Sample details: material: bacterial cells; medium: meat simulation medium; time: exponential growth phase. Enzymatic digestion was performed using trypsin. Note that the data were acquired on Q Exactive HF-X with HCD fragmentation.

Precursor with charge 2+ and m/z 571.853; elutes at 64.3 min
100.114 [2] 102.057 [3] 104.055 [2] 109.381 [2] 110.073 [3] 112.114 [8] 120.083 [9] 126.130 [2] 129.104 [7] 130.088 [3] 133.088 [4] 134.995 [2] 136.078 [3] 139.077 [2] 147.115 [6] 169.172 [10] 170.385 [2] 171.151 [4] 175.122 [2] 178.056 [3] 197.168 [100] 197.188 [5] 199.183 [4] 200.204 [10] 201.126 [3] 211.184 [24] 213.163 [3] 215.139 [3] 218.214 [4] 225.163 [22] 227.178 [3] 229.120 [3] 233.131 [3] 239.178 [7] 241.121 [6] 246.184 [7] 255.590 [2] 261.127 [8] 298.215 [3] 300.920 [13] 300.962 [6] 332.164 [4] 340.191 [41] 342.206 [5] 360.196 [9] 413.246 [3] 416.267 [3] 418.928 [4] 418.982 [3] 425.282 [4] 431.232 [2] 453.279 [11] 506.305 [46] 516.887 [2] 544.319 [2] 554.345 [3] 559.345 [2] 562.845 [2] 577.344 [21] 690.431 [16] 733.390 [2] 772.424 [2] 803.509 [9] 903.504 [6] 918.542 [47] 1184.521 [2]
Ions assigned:
y1 +K 147.115
y2 +V 246.184
y4 +PY 506.305
y5 +A 577.344
y6 +L 690.431
y7 +L 803.509
y8 +D 918.542
b2 +[Delta:H(2)C(2)]-VV 225.163
b3 +D 340.191
b4 +L 453.279
y1-H2O 129.104
y1-NH3 130.088
a2 197.168
a4 425.282
p-H2O^2 562.845
internal LL-CO 199.183
internal DL-CO 201.126
internal LL 227.178
internal DL 229.120
internal PY-CO 233.131
internal PY 261.127
internal LLA 298.215
internal APY 332.164
internal DLL 342.206
internal PYV 360.196
internal DLLA 413.246
internal APYV 431.232
imm Y 136.078
Proposed sequence: [Delta:H(2)C(2)]-VVDLLAPYVK
Match confidence: 0.85
Not ruled out: another sequence or form, 0.15
Modified residues: an acetaldehyde adduct on the N-terminus; Explained intensity: 69%; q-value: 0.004; Protein: ATP synthase subunit beta (atpD, A0A2X0QPK8); Precursor neutral mass: 1141.691 Da; Order taken from the database: V1-V2, P7-Y8